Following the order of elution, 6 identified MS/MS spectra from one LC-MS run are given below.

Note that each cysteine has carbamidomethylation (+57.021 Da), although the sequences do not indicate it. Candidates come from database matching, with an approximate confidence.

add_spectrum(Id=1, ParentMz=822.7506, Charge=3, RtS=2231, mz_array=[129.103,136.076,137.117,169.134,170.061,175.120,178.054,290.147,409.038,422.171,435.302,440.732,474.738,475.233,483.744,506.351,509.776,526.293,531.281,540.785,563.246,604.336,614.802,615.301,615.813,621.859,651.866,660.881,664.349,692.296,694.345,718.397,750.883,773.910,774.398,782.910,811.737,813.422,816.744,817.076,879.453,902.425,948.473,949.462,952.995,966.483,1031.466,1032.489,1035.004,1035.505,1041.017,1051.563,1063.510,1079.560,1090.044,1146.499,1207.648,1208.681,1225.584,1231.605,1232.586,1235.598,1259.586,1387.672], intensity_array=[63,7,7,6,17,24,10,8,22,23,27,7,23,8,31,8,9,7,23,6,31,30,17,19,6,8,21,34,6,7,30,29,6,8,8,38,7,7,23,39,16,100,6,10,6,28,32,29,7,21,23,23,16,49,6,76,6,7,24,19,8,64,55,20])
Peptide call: QIRHESGASIKIDEPLEGSEDR
Certainty: firm
Theoretical neutral mass: 2465.2146 Da; Error: +6.2 ppm; Source protein: Heterogeneous nuclear ribonucleoprotein K (HNRNPK, P61978)
Assigned peaks: 175.120 is y1+, 290.147 is y2+, 474.738 is b9-H2O++, 475.233 is b9-NH3++, 483.744 is b9++, 531.281 is b10-H2O++, 563.246 is y5+, 604.336 is b11++, 651.866 is b12-H2O++, 660.881 is b12++, 664.349 is b5+, 692.296 is y6+, 694.345 is y12++, 718.397 is b13++, 750.883 is y13++, 773.910 is b14-H2O++, 774.398 is b14-NH3++, 782.910 is b14++, 816.744 is precursor-H2O+++, 817.076 is precursor-NH3+++, 879.453 is b8+, 902.425 is y8+, 948.473 is b9-H2O+, 949.462 is b9-NH3+, 966.483 is b9+, 1031.466 is y9+, 1035.004 is y19++, 1079.560 is b10+, 1146.499 is y10+, 1207.648 is b11+, 1259.586 is y11+, 1387.672 is y12+

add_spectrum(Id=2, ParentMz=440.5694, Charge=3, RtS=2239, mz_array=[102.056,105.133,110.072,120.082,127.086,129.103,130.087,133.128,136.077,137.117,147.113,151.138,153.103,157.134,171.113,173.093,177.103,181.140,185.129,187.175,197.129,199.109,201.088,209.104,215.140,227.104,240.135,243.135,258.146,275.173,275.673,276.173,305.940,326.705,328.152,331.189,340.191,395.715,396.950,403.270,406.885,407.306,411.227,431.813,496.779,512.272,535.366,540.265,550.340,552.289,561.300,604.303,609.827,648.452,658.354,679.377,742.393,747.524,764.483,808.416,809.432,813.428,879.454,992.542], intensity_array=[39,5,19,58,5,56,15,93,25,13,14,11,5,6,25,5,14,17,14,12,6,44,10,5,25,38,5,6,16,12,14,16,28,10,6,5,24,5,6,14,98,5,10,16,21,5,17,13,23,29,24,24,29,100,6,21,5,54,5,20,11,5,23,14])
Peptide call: TPELAEEFKQK
Certainty: firm
Theoretical neutral mass: 1318.6769 Da; Error: +7.2 ppm
Assigned peaks: 102.056 is Imm-E, 120.082 is Imm-F, 129.103 is y1-H2O+, 130.087 is y1-NH3+, 147.113 is y1+, 171.113 is a2+, 199.109 is b2+, 258.146 is y2-NH3+, 275.173 is y2+, 275.673 is y4++, 328.152 is b3+, 331.189 is y5-H2O++, 340.191 is y5++, 395.715 is y6-H2O++, 403.270 is y3+, 406.885 is y10+++, 411.227 is internal PELA, 496.779 is y8++, 512.272 is b5+, 550.340 is y4+, 552.289 is y9-H2O++, 561.300 is y9++, 609.827 is y10++, 679.377 is y5+, 808.416 is y6+, 879.454 is y7+, 992.542 is y8+

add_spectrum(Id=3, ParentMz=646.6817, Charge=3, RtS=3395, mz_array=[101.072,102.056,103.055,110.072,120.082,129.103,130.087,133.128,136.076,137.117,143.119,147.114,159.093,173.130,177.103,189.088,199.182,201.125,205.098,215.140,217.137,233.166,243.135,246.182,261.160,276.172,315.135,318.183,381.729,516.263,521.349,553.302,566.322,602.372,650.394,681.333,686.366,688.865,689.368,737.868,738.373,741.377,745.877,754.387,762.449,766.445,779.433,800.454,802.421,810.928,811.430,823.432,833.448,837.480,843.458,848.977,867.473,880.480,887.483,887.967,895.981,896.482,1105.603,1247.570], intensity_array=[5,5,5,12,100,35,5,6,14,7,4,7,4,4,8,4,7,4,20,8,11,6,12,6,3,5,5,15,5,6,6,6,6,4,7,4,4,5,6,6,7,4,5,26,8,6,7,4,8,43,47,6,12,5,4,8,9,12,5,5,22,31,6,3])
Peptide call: FGIIMRDPQTEEFKVK
Certainty: firm
Theoretical neutral mass: 1937.0081 Da; Error: +7.8 ppm; Source protein: 17S U2 SnRNP complex component HTATSF1 (HTATSF1, O43719)
Assigned peaks: 101.072 is Imm-Q, 102.056 is Imm-E, 120.082 is Imm-F, 129.103 is y1-H2O+, 130.087 is y1-NH3+, 147.114 is y1+, 177.103 is a2+, 205.098 is b2+, 246.182 is y2+, 276.172 is internal FK, 318.183 is b3+, 516.263 is internal IMRD, 521.349 is y4+, 553.302 is y9++, 650.394 is y5+, 688.865 is y11++, 689.368 is y11++ iso1, 745.877 is y12-NH3++, 754.387 is y12++, 779.433 is y6+, 802.421 is y13-NH3++, 810.928 is y13++, 811.430 is y13++ iso1, 833.448 is b7+, 867.473 is y14++, 880.480 is y7+, 895.981 is y15++, 896.482 is y15++ iso1, 1105.603 is y9+

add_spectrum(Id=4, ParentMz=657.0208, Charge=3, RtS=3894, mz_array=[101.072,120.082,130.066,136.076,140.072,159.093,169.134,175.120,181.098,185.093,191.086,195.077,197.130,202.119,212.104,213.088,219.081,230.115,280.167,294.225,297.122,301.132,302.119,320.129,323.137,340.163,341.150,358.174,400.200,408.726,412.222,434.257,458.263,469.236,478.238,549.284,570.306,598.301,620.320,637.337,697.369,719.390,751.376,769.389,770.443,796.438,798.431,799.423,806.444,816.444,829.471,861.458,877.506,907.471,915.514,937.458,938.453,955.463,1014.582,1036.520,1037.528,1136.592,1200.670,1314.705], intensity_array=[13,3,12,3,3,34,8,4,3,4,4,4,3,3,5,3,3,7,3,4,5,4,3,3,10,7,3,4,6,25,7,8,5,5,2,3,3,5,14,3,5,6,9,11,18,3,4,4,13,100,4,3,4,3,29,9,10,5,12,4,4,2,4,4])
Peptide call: QTQPTVNWVVPVADKMR
Certainty: firm
Theoretical neutral mass: 1968.0251 Da; Error: +7.8 ppm; Source protein: Epidermal growth factor receptor substrate 15-like 1 (EPS15L1, Q9UBC2)
Assigned peaks: 101.072 is a1+, 159.093 is Imm-W, 169.134 is internal VP-CO, 175.120 is y1+, 197.130 is internal VP, 202.119 is a2+, 212.104 is b2-H2O+, 213.088 is b2-NH3+, 230.115 is b2+, 301.132 is internal NW, 340.163 is b3-H2O+, 341.150 is b3-NH3+, 358.174 is b3+, 400.200 is internal VNW, 408.726 is y7++, 412.222 is internal PTVN, 434.257 is y3+, 458.263 is y8++, 549.284 is y4+, 598.301 is internal PTVNW, 620.320 is y5+, 637.337 is b6-H2O+, 697.369 is internal PTVNWV, 719.390 is y6+, 751.376 is b7-H2O+, 769.389 is b7+, 798.431 is y7-H2O+, 799.423 is y7-NH3+, 806.444 is y14++, 816.444 is y7+, 915.514 is y8+, 937.458 is b8-H2O+, 938.453 is b8-H2O+ iso1, 955.463 is b8+, 1014.582 is y9+, 1036.520 is b9-H2O+, 1037.528 is b9-H2O+ iso1, 1200.670 is y10+, 1314.705 is y11+

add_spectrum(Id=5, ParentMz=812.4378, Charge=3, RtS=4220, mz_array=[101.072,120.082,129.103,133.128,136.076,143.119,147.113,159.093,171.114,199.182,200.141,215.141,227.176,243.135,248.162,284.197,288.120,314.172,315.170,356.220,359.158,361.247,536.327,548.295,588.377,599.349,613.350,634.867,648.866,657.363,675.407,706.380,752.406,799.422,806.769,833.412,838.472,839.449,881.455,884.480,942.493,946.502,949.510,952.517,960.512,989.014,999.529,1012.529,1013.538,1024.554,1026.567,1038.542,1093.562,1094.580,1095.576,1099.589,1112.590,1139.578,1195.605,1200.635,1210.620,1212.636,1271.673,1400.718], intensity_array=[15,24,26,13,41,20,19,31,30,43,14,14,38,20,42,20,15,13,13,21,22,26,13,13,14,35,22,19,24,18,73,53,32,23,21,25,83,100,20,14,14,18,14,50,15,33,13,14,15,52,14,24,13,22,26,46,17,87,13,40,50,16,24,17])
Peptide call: LGLEAKKEENLADWYSQVITK
Certainty: firm
Theoretical neutral mass: 2434.2744 Da; Error: +7.0 ppm; Source protein: Bifunctional glutamate/proline--tRNA ligase (EPRS1, P07814)
Assigned peaks: 101.072 is Imm-Q, 129.103 is y1-H2O+, 136.076 is Imm-Y, 143.119 is a2+, 147.113 is y1+, 159.093 is Imm-W, 171.114 is b2+, 200.141 is internal AK, 215.141 is internal IT, 243.135 is internal LE, 248.162 is y2+, 284.197 is b3+, 314.172 is internal LEA, 315.170 is internal SQV, 361.247 is y3+, 548.295 is b10-NH3++, 588.377 is y5+, 613.350 is b11++, 648.866 is b12++, 675.407 is y6+, 706.380 is b13++, 799.422 is b14++, 806.769 is precursor-NH3+++, 838.472 is y7+, 1024.554 is y8+, 1094.580 is b19++, 1095.576 is b10-NH3+, 1112.590 is b10+, 1139.578 is y9+, 1210.620 is y10+

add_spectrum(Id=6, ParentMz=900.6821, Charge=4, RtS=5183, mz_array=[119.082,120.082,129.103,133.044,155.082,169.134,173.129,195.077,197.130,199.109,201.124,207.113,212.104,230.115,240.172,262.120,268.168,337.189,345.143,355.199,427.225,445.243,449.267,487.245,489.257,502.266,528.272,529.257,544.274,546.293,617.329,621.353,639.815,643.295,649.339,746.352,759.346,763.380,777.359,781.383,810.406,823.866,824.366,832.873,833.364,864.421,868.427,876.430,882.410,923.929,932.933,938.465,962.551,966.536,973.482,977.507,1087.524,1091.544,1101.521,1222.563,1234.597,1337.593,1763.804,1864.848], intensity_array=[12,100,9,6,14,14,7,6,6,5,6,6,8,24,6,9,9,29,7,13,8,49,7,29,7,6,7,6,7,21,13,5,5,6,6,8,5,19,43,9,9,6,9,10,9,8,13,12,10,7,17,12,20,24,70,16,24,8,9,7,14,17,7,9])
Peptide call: TQDSEGSFKLEDPTEVTPGLSFFNPVCATPNSK
Certainty: good
Theoretical neutral mass: 3598.6774 Da; Error: +6.1 ppm
Assigned peaks: 120.082 is Imm-F, 129.103 is y1-H2O+, 133.044 is Imm-C(cam), 155.082 is internal PG, 169.134 is internal PV-CO, 173.129 is internal VT-CO, 197.130 is internal PV, 199.109 is internal PT, 201.124 is internal VT, 212.104 is b2-H2O+, 230.115 is b2+, 262.120 is internal FN, 268.168 is internal PGL, 345.143 is b3+, 355.199 is internal VTPG, 445.243 is y4+, 487.245 is y9++, 502.266 is internal PGLSF, 528.272 is internal PTEVT, 546.293 is y5+, 617.329 is y6+, 649.339 is internal PGLSFF, 759.346 is y7-H2O+, 777.359 is y7+, 823.866 is b15-H2O++, 824.366 is b15-NH3++, 832.873 is b15++, 868.427 is y16++, 876.430 is y8+, 882.410 is b16++, 923.929 is b17-H2O++, 932.933 is b17++, 973.482 is y9+, 1087.524 is y10+, 1101.521 is b21-NH3++, 1222.563 is b11+, 1234.597 is y11+, 1337.593 is b12+, 1763.804 is b16+, 1864.848 is b17+

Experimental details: The biological source of the sample is Homo sapiens. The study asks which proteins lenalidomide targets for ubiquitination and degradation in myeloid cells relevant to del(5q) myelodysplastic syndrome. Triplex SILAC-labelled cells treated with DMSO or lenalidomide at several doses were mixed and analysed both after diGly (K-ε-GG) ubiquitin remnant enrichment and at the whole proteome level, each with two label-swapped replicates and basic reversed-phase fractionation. Cleaved with trypsin. Fragmentation = HCD.